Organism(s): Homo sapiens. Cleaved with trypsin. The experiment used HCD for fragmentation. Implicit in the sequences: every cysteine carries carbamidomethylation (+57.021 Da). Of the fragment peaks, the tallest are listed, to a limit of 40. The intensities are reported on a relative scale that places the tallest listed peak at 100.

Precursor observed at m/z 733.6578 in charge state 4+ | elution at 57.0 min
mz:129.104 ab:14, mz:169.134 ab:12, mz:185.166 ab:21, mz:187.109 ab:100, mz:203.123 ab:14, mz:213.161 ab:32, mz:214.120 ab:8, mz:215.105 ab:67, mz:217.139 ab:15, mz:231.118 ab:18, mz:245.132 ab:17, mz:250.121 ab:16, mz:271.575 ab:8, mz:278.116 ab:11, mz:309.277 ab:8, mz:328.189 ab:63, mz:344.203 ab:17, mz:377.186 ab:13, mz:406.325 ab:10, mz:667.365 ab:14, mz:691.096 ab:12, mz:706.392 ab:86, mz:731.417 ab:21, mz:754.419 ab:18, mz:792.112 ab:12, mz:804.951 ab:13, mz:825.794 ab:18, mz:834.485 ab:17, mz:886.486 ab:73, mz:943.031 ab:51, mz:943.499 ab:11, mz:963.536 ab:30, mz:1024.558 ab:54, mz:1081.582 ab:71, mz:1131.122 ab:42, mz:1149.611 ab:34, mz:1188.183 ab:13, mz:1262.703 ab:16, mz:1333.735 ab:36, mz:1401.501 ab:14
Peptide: DVLMVLVNYIYFKALWEKPFISSR (confidence 99%)
Modified residues: none
Theoretical neutral mass: 2930.5768 Da
Mass error: +8.6 ppm
Source protein: Kallistatin (SERPINA4, P29622)
Taxon: Homo sapiens
Neutral mass: 2930.602 Da
Residues the ladder does not order: D1-V2, M4-V5, P19-R24
Explained peaks:
  185.166 int. VL-CO
  187.109 a_2
  203.123 int. MV-CO
  213.161 int. VL
  214.120 int. VN
  215.105 b_2
  217.139 int. LM-CO
  231.118 int. MV
  245.132 int. LM
  250.121 int. NY-CO
  278.116 int. NY
  328.189 b_3
  344.203 int. VLM
  377.186 int. VNY
  667.365 y_11²⁺
  706.392 y_6
  731.417 y_12²⁺
  754.419 y_18³⁺
  792.112 y_19³⁺
  804.951 y_13²⁺
  834.485 y_7
  886.486 y_14²⁺
  943.031 y_15²⁺
  963.536 y_8
  1024.558 y_16²⁺
  1081.582 y_17²⁺
  1131.122 y_18²⁺
  1149.611 y_9
  1262.703 y_10
  1333.735 y_11